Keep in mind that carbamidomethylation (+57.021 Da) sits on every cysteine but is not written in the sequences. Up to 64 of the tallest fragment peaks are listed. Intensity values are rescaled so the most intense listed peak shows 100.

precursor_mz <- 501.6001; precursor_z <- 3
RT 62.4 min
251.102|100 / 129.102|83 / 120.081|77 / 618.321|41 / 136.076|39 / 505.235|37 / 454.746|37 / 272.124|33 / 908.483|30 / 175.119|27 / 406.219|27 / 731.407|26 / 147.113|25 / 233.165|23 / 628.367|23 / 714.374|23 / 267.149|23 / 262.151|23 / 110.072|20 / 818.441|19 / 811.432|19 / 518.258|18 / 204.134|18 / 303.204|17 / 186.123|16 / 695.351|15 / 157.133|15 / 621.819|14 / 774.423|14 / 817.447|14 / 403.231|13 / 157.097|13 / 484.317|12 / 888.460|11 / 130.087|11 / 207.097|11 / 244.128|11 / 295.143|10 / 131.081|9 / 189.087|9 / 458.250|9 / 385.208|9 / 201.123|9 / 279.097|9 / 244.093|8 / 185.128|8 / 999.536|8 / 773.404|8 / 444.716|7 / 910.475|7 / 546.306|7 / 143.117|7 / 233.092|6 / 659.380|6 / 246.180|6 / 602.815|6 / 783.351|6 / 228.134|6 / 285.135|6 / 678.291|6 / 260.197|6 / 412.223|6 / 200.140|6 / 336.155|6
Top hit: LFNENEKPIDVGK (0.98)
Formula: C67H107N17O22 | Theoretical neutral mass: 1501.7777 Da | Mass error: +0.5 ppm | Matched intensity: 28% | Bonds covered: 7 of 12 | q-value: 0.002 | Order not fixed by the main ion series: N3-E4, N5-K7, P8-D10
Labelled peaks: imm F (120.081), y1-H2O+ (129.102), y1-NH3+ (130.087), y1+ (147.113), y2-H2O+ (186.123), y2+ (204.134), a2+ (233.165), y3+ (303.204), y11++ (621.819), y6+ (628.367), y12++ (695.351), y9+ (999.536)

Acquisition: The enzyme used for digestion was trypsin. Fragmentation was carried out by HCD.